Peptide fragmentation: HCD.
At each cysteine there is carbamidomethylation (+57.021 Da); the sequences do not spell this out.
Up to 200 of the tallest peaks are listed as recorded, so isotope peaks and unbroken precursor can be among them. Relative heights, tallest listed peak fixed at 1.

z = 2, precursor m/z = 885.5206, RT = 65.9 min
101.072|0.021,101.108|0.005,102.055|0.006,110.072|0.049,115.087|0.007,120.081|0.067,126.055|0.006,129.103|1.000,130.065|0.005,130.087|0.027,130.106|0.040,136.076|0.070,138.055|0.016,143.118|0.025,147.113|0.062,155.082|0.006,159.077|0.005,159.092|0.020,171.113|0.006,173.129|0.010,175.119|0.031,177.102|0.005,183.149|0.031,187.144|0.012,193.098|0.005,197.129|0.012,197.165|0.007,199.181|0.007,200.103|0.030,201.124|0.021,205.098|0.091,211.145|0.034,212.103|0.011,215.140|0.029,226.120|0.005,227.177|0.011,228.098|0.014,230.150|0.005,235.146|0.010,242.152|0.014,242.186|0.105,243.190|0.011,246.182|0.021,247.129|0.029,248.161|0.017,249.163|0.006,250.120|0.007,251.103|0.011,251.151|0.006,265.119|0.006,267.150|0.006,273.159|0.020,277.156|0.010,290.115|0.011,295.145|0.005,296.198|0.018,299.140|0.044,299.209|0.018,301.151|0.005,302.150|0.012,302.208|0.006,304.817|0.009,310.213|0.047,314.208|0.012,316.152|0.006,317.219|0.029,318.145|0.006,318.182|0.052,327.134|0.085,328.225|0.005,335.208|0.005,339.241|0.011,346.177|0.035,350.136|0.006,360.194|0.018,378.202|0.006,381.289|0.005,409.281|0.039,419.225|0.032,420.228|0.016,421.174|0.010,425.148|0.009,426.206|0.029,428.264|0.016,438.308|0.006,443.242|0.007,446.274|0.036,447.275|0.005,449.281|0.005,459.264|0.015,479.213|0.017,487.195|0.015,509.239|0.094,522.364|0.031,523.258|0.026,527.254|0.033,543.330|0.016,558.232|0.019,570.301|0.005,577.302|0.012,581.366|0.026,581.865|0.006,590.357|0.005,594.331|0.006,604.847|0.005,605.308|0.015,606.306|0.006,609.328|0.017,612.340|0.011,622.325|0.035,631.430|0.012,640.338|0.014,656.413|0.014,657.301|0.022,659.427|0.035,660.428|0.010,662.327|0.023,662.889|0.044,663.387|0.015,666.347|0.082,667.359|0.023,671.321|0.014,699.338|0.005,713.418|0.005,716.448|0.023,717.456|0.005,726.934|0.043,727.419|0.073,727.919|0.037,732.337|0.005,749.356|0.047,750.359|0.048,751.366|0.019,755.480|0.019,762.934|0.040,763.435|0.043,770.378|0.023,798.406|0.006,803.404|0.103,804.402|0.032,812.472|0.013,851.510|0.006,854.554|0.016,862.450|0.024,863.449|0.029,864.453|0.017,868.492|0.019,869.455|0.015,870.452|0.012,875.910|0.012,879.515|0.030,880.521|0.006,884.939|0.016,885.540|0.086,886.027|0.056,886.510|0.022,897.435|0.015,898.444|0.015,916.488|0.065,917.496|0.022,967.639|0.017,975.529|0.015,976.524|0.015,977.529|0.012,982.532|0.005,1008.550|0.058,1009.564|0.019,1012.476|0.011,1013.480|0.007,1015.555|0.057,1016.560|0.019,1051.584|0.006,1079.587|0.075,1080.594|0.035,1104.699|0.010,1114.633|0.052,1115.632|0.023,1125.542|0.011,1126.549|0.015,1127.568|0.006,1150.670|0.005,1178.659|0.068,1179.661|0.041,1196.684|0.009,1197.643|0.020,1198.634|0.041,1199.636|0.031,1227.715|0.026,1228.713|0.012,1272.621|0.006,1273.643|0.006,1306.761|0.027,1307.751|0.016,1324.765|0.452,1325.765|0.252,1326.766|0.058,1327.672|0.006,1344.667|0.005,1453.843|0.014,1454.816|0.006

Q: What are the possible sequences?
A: FGLKPIVVLHGYEAVK
P(correct): 99%
Also possible: nothing close

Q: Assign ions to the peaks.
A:
ion	m/z
y1 +K	147.113
y2 +V	246.182
y3 +A	317.219
y5 +YE	609.328
y6 +G	666.347
y7 +H	803.404
y8 +L	916.488
y9 +V	1015.555
y10 +V	1114.633
y11 +I	1227.715
y13^2 +KP	726.934
b2 +FG	205.098
b3 +L	318.182
b4 +K	446.274
b5 +P	543.330
b6 +I	656.413
b7 +V	755.480
b8 +V	854.554
b9 +L	967.639
b10 +H	1104.699
b11^2 +G	581.366
b12 +Y	1324.765
b12^2	662.889
b13 +E	1453.843
b13^2	727.419
b14^2 +A	762.934
b15^2 +V	812.472
y1-H2O	129.103
y1-NH3	130.087
y3-H2O	299.209
b4-H2O	428.264
b12-H2O	1306.761
a2	177.102
int. PIV	310.213
int. LKP	339.241
int. GYE	350.136
int. PIVV	409.281
int. GYEA	421.174
int. KPIV	438.308
int. HGYE	487.195
int. PIVVL	522.364
int. PIVVLH	659.427
imm. K	101.108
imm. E	102.055
imm. H	110.072
imm. F	120.081
imm. Y	136.076
y1-H2O+i	130.106
b4+i	447.275
b11^2+i	581.865
int. PIVVLH+i	660.428
b12^2+i	663.387
b13^2+i	727.919
b14^2+i	763.435
y7+i	804.402
y8+i	917.496
y9+i	1016.560
y10+i	1115.632
y11+i	1228.713
b12+i	1325.765
b12+2i	1326.766

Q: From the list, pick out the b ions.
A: b2, b3, b4, b5, b6, b7, b8, b9, b10, b11, b12, b13, b14 and b15.

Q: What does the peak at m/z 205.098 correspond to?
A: The peak at m/z 205.098 comes from b2, that is, the first 2 residues (FG), charge 1+.

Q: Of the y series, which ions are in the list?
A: y1, y2, y3, y5, y6, y7, y8, y9, y10, y11 and y13.

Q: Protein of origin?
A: Cytochrome P450 2C9 (CYP2C9, P11712), residues 69 to 84; number of other genes with the same peptide: 1.